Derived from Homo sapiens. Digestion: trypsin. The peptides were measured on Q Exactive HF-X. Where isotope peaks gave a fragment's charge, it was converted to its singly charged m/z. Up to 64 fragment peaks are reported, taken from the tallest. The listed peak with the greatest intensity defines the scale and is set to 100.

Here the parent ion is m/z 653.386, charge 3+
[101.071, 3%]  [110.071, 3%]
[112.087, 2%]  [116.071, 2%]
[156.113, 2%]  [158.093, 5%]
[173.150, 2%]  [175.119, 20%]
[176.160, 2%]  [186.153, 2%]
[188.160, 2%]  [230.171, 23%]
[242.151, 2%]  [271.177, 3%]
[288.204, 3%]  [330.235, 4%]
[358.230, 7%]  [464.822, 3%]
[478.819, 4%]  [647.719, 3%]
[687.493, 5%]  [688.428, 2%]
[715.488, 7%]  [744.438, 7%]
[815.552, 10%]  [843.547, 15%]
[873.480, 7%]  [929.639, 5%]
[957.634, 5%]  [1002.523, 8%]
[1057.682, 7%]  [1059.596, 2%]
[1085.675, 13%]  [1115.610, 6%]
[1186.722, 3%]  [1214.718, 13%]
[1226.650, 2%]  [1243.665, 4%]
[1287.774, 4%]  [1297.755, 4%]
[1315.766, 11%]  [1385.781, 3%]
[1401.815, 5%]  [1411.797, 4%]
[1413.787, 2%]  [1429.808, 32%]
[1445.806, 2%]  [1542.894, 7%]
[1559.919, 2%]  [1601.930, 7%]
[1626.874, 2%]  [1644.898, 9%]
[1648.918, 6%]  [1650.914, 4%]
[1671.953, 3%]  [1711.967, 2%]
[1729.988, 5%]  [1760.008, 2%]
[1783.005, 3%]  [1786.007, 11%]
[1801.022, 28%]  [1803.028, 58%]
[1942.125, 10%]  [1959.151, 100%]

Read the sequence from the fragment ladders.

From precursor m/z 653.386 and charge 3+, the neutral mass comes to 1957.136 Da.

Start at 19.018 (water plus a proton) and follow the y series from the C-terminus:
y1 175.119: +156.101 = R
y2 288.204: +113.085 = L/I
y? 744.438: +456.234 = a gap of unknown composition
y? 873.480: +129.042 = E
y? 1002.523: +129.043 = E
y? 1115.610: +113.087 = L/I
y? 1243.665: +128.055 = Q
MH+ exceeds the last y ion by 714.48, corresponding to a gap (could be K(+229.16) + Q, after taking off the terminal +229.16, in either order)

b ladder (N-terminus first), start = proton (1.007):
b1 358.230: +357.223 = Q with the terminal +229.16
b2 715.488: +357.258 = K(+229.16)
b3 843.547: +128.059 = Q
b5 1085.675: +242.128 = a gap (could be E + L/I, in either order)
b6 1214.718: +129.043 = E
b7 1315.766: +101.048 = T
b8 1429.808: +114.042 = N
b9 1542.894: +113.086 = L/I
From the end of the b ladder to the whole peptide (MH+, less water): 397.24 = a gap of unknown composition

Joining the ladders at b 1542.894 and y 288.204: 128.05 = Q

The match is [TMT6plex]-QK[TMT6plex]QLEETNLQLR (calculated mass 1957.136 Da). Note that the steps do not separate L from I.

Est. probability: 0.99
Fragment ions: imm(Q) = 101.07; imm(R-NH3) = 112.09; y1-NH3 = 158.09; y1 = 175.12; tag ion = 230.17; y2-NH3 = 271.18; y2 = 288.20; a1 = 330.24; b1 = 358.23; b4++ = 478.82; precursor-NH3+++ = 647.72; a2 = 687.49; b2 = 715.49; y6 = 744.44; a3 = 815.55; b3 = 843.55; y7 = 873.48; y8 = 1002.52; a5 = 1057.68; b5 = 1085.68; y9 = 1115.61; a6 = 1186.72; b6 = 1214.72; y10-NH3 = 1226.65; y10 = 1243.67; a7 = 1287.77; b7-H2O = 1297.76; b7 = 1315.77; a8 = 1401.82; b8-H2O = 1411.80; b8 = 1429.81; b9 = 1542.89